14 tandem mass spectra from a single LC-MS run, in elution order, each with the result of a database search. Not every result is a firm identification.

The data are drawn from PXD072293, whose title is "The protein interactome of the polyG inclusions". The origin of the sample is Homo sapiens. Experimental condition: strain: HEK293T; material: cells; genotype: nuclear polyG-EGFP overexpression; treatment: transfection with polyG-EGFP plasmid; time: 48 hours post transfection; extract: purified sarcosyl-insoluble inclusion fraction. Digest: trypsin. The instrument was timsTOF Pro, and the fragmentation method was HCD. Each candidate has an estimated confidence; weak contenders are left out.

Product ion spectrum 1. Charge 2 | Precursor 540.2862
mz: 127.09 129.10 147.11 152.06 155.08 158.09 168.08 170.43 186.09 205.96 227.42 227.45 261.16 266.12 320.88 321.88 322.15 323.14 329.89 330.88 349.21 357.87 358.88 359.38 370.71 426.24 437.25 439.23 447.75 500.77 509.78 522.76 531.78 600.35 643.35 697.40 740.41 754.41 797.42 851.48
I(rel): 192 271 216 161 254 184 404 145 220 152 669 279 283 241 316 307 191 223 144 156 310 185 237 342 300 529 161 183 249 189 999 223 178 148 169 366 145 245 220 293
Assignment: QGPGPGGPK[Carbamyl]GGK
Assignment confidence: 85%
Next best: -
Theoretical neutral mass: 1078.5520 Da
Labelled peaks: 147.11 y1 | 261.16 y3 | 643.35 y7 | 740.41 y8 | 370.71 y8++ | 797.42 y9 | 447.75 y10++ | 186.09 b2 | 129.10 y1-H2O | 439.23 y10-NH3++ | 168.08 b2-H2O | 266.12 b3-NH3 | 322.15 b4-H2O | 323.14 b4-NH3 | 158.09 a2 | 531.78 prec-NH3++

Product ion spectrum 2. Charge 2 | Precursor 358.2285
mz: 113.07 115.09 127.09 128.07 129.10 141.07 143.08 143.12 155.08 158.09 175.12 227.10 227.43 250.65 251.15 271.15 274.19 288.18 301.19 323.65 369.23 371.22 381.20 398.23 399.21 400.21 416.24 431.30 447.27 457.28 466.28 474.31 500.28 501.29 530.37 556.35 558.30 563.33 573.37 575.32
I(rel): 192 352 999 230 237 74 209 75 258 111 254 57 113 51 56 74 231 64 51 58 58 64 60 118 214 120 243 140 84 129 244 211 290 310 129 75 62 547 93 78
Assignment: AAVGVK[Carbamyl]K
Assignment confidence: 40%
Next best: -
Labelled peaks: 474.31 y4 | 573.37 y5 | 143.08 b2 | 129.10 y1-H2O | 301.19 y2-NH3 | 457.28 y4-NH3 | 556.35 y5-NH3 | 115.09 a2

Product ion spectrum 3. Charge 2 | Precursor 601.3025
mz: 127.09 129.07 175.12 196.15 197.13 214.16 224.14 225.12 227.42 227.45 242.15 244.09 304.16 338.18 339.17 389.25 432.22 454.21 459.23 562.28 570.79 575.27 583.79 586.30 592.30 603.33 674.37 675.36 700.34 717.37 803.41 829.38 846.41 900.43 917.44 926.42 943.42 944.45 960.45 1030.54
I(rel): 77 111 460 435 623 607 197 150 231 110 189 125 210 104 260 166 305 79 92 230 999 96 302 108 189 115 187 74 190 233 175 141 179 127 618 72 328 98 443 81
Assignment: QLNENK[Carbamyl]QER
Assignment confidence: 90%
Next best: -
Theoretical neutral mass: 1200.5847 Da
Labelled peaks: 175.12 y1 | 304.16 y2 | 432.22 y3 | 603.33 y4 | 717.37 y5 | 846.41 y6 | 960.45 y7 | 242.15 b2 | 586.30 y4-NH3 | 700.34 y5-NH3 | 829.38 y6-NH3 | 943.42 y7-NH3 | 224.14 b2-H2O | 225.12 b2-NH3 | 338.18 b3-H2O | 339.17 b3-NH3 | 214.16 a2 | 592.30 prec-H2O++ | 244.09 int NE

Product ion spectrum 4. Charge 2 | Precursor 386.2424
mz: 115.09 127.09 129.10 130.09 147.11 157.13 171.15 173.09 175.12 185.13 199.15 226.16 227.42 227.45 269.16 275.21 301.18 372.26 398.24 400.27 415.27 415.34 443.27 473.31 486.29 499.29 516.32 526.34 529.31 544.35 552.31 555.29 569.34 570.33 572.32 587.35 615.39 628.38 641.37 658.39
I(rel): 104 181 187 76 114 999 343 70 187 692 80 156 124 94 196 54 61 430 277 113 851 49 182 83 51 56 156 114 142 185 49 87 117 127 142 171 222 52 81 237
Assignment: LAATPK[Carbamyl]K
Assignment confidence: 85%
Next best: -
Theoretical neutral mass: 770.4650 Da
Labelled peaks: 147.11 y1 | 415.27 y3 | 516.32 y4 | 587.35 y5 | 658.39 y6 | 185.13 b2 | 129.10 y1-H2O | 130.09 y1-NH3 | 301.18 y2-NH3 | 398.24 y3-NH3 | 499.29 y4-NH3 | 569.34 y5-H2O | 641.37 y6-NH3 | 157.13 a2 | 173.09 int AT | 269.16 int PK[Carbamyl]

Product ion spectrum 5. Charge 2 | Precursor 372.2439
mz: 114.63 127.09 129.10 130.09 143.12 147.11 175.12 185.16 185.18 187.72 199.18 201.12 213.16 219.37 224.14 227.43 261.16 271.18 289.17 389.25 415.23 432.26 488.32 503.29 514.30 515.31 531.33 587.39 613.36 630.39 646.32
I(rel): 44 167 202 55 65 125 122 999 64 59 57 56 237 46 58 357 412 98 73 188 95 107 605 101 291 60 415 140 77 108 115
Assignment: LVVK[Carbamyl]GGK
Assignment confidence: 85%
Next best: -
Theoretical neutral mass: 742.4701 Da
Labelled peaks: 147.11 y1 | 261.16 y3 | 432.26 y4 | 531.33 y5 | 630.39 y6 | 213.16 b2 | 129.10 y1-H2O | 130.09 y1-NH3 | 415.23 y4-NH3 | 514.30 y5-NH3 | 613.36 y6-NH3 | 185.16 a2

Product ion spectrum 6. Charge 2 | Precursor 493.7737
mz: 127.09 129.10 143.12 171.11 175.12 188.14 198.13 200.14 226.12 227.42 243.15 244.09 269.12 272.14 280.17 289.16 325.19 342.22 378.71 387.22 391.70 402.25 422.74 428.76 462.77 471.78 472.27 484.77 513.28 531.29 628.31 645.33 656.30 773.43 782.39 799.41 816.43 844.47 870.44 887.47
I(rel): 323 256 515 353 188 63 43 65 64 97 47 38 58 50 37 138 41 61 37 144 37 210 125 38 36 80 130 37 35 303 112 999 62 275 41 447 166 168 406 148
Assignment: VAK[Carbamyl]NELNR
Assignment confidence: 80%
Next best: [Carbamyl]-VAKNELNR (confidence 10%)
Labelled peaks (best match): 175.12 y1 | 289.16 y2 | 402.25 y3 | 531.29 y4 | 645.33 y5 | 816.43 y6 | 887.47 y7 | 171.11 b2 | 342.22 b3 | 272.14 y2-NH3 | 513.28 y4-H2O | 628.31 y5-NH3 | 799.41 y6-NH3 | 870.44 y7-NH3 | 325.19 b3-NH3 | 143.12 a2 | 484.77 prec-H2O++ | 243.15 int AK[Carbamyl] | 244.09 int NE

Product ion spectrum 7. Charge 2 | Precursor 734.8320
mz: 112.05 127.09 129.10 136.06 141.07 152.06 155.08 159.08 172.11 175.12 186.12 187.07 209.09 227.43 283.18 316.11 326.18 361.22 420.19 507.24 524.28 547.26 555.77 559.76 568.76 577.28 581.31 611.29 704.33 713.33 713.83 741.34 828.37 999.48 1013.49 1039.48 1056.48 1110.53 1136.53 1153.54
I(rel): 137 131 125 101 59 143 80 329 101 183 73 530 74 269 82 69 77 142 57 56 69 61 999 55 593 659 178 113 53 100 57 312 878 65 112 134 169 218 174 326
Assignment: GEEPGK[Carbamyl]SC[Carbamidomethyl]GYSVR
Assignment confidence: 90%
Next best: -
Theoretical neutral mass: 1467.6412 Da
Labelled peaks: 175.12 y1 | 361.22 y3 | 524.28 y4 | 581.31 y5 | 741.34 y6 | 828.37 y7 | 999.48 y8 | 1056.48 y9 | 1153.54 y10 | 577.28 y10++ | 187.07 b2 | 316.11 b3 | 1039.48 y9-NH3 | 1136.53 y10-NH3 | 568.76 y10-NH3++ | 159.08 a2 | 127.09 int PG-CO | 155.08 int PG | 326.18 int PGK[Carbamyl]

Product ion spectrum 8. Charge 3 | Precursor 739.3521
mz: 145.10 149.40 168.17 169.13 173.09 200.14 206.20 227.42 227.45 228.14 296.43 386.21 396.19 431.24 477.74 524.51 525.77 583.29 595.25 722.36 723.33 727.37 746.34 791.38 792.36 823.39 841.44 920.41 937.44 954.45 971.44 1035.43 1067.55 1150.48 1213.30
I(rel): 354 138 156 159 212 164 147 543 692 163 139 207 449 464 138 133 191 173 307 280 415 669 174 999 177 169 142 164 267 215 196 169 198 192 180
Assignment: no reliable match

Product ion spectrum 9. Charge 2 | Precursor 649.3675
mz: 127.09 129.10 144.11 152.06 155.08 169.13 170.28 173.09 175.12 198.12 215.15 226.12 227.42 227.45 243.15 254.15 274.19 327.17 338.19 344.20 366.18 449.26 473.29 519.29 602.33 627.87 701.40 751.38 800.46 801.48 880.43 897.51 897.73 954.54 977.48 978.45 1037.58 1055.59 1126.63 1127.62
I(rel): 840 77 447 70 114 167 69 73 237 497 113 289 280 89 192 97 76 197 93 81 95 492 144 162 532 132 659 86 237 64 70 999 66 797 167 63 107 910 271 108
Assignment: K[Carbamyl]ATGPVVEQAVR
Assignment confidence: 80%
Next best: [Carbamyl]-KATGPVVEQAVR (confidence 5%)
Labelled peaks (best match): 175.12 y1 | 274.19 y2 | 473.29 y4 | 602.33 y5 | 701.40 y6 | 800.46 y7 | 897.51 y8 | 449.26 y8++ | 954.54 y9 | 1055.59 y10 | 1126.63 y11 | 243.15 b2 | 344.20 b3 | 1037.58 y10-H2O | 519.29 y10-H2O++ | 226.12 b2-NH3 | 327.17 b3-NH3 | 144.11 a1 | 215.15 a2 | 127.09 int GP-CO | 155.08 int GP | 173.09 int AT | 254.15 int GPV

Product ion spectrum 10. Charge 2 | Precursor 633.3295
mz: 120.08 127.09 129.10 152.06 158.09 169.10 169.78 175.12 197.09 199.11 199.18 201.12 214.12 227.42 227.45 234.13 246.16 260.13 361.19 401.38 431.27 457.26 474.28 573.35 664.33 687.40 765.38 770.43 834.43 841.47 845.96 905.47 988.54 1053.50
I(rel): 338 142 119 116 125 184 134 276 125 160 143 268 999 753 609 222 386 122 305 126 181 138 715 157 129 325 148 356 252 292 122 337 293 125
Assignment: VNFAM[Oxidation]NVGK[Carbamyl]AR
Assignment confidence: 90%
Next best: -
Theoretical neutral mass: 1264.6346 Da
Labelled peaks: 175.12 y1 | 246.16 y2 | 474.28 y4 | 573.35 y5 | 687.40 y6 | 834.43 y7 | 905.47 y8 | 214.12 b2 | 361.19 b3 | 158.09 y1-NH3 | 457.26 y4-NH3 | 770.43 y7-CH4SO | 841.47 y8-CH4SO | 988.54 y9-CH4SO | 197.09 b2-NH3 | 120.08 imm(F)

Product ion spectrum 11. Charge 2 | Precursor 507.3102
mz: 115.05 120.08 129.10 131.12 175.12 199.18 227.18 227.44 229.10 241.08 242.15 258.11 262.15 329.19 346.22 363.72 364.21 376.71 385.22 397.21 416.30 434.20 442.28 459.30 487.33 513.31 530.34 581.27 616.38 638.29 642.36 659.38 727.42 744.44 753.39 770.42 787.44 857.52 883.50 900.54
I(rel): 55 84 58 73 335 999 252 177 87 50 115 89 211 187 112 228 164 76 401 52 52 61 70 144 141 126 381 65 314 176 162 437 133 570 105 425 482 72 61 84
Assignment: LLQEALK[Carbamyl]R
Assignment confidence: 90%
Next best: -
Theoretical neutral mass: 1012.6029 Da
Labelled peaks: 175.12 y1 | 346.22 y2 | 459.30 y3 | 530.34 y4 | 659.38 y5 | 787.44 y6 | 227.18 b2 | 329.19 y2-NH3 | 442.28 y3-NH3 | 513.31 y4-NH3 | 642.36 y5-NH3 | 770.42 y6-NH3 | 385.22 y6-H2O++ | 883.50 y7-NH3 | 199.18 a2 | 242.15 int LQ | 258.11 int QE

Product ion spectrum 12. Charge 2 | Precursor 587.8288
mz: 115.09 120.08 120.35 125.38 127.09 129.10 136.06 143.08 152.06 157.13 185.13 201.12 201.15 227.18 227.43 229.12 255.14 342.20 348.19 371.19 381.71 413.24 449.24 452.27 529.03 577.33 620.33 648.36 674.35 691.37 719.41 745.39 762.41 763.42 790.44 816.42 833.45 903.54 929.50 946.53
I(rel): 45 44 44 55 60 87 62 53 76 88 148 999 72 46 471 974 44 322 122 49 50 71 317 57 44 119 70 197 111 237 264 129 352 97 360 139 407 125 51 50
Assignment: none found

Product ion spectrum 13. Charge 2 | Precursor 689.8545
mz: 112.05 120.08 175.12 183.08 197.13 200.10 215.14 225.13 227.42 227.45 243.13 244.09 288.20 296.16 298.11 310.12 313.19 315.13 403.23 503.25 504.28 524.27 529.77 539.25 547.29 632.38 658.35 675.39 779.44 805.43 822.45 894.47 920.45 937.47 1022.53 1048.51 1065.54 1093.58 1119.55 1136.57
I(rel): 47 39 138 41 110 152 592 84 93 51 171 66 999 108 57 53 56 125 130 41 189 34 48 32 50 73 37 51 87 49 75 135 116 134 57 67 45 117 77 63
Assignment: EIAQDFK[Carbamyl]TDLR
Assignment confidence: 90%
Next best: -
Theoretical neutral mass: 1377.6888 Da
Labelled peaks: 175.12 y1 | 288.20 y2 | 403.23 y3 | 504.28 y4 | 675.39 y5 | 822.45 y6 | 937.47 y7 | 1065.54 y8 | 1136.57 y9 | 243.13 b2 | 658.35 y5-NH3 | 805.43 y6-NH3 | 920.45 y7-NH3 | 1048.51 y8-NH3 | 524.27 y8-H2O++ | 1119.55 y9-NH3 | 225.13 b2-H2O | 296.16 b3-H2O | 539.25 b5-H2O | 215.14 a2 | 200.10 int AQ | 244.09 int QD | 313.19 int IAQ | 315.13 int AQD | 120.08 imm(F)

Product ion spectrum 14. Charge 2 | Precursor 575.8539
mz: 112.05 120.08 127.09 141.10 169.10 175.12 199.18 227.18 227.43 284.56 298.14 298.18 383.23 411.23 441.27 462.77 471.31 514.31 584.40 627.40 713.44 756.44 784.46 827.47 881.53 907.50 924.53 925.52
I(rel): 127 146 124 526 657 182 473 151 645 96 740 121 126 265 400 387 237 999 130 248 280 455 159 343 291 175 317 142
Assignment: LLPAELPAK[Carbamyl]R
Assignment confidence: 90%
Next best: -
Theoretical neutral mass: 1149.6870 Da
Labelled peaks: 175.12 y1 | 514.31 y4 | 627.40 y5 | 756.44 y6 | 827.47 y7 | 924.53 y8 | 462.77 y8++ | 227.18 b2 | 907.50 y8-NH3 | 199.18 a2 | 141.10 int PA-CO | 169.10 int PA | 298.14 int PAE | 411.23 int LPAE